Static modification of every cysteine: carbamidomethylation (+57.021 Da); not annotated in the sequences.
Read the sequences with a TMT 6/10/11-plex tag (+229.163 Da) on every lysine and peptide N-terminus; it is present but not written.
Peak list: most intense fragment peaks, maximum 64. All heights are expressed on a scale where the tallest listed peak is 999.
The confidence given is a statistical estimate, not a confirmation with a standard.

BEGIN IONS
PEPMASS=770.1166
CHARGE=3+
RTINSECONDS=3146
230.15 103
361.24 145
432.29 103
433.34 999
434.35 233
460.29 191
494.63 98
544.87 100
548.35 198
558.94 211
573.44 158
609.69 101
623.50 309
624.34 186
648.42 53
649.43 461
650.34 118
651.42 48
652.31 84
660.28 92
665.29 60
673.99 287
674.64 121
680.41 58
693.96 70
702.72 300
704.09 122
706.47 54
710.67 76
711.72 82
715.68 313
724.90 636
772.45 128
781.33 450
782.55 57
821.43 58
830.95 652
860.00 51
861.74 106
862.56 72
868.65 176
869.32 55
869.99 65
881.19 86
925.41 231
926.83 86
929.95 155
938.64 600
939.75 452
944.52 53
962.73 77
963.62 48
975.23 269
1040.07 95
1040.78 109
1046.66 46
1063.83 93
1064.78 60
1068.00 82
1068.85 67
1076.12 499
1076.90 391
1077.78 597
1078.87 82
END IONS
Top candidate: MVIGKEETTIVTDGK (confidence 0.99)
Mods: only the fixed ones | Chemical formula: C93[13C]12H181N20[15N]3O31S | Calculated mass: 2307.3328 Da | Error: -2.1 ppm | Matched intensity: 57% | Bond coverage: 12 of 14 | Source protein: Uncharacterized protein (PCAL00307_LOCUS4176, A0A7S3ZNC5) | Protein's organism: Pelagomonas calceolata
Matched peaks: 361.24: b_1, 432.29: a_2, 433.34: y_2, 434.35: y_2 iso1, 460.29: b_2, 494.63: b_5²⁺, 548.35: y_3, 558.94: b_6²⁺, 573.44: b_3, 623.50: b_7²⁺, 649.43: y_4, 650.34: y_4 iso1, 673.99: b_8²⁺, 715.68: b_9-H2O²⁺, 724.90: b_9²⁺, 781.33: b_10²⁺, 821.43: b_11-H2O²⁺, 830.95: b_11²⁺, 868.65: y_12²⁺, 881.19: b_12²⁺, 925.41: y_13²⁺, 938.64: b_13²⁺, 944.52: y_7-H2O, 962.73: y_7, 963.62: y_7 iso1, 1046.66: y_8-NH3

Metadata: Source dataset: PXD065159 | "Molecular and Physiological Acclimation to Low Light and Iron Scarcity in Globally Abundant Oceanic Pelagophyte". The origin of the sample is Pelagomonas calceolata. Sample conditions: strain: CCMP1756; material: cells; medium: Aquil synthetic seawater; mixed conditions: iron replete, deplete and resupply at high and low light, day and night, plus pooled reference; fraction: 3. Digestion of the proteins employed trypsin. Spectra were acquired by CID fragmentation; the instrument was LTQ Orbitrap Velos. Fragments were measured at unit resolution, so match them within 0.5 m/z.